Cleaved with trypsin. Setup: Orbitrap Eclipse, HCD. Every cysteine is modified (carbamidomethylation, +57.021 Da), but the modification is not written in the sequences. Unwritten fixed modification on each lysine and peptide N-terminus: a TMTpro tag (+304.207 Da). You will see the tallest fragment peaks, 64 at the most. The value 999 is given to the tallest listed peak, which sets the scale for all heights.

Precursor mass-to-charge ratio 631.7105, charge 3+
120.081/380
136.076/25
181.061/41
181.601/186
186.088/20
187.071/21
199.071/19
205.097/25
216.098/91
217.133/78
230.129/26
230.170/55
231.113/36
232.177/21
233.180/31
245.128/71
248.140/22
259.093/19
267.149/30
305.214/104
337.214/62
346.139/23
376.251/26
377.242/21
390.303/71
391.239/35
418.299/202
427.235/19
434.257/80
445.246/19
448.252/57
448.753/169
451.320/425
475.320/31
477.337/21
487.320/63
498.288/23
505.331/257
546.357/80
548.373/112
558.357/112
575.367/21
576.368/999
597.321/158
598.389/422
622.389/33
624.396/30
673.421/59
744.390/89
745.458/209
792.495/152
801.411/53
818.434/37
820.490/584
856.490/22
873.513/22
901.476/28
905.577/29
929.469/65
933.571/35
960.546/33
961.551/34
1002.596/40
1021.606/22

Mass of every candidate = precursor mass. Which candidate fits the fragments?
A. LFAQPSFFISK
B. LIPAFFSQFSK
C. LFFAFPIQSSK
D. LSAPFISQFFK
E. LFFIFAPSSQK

LSAPFISQFFK (D).

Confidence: 99%
Annotated peaks:
451.32: y1
598.39: y2
745.46: y3
873.51: y4
960.55: y5
418.30: b1
505.33: b2
576.37: b3
673.42: b4
820.49: b5
933.57: b6
856.49: y4-NH3
487.32: b2-H2O
558.36: b3-H2O
1002.60: b7-H2O
390.30: a1
477.34: a2
548.37: a3
792.50: a5
905.58: a6
216.10: internal SQ
217.13: internal PF-CO
245.13: internal PF
445.25: internal PFIS
120.08: imm. F
305.21: tag ion
961.55: y5 isotope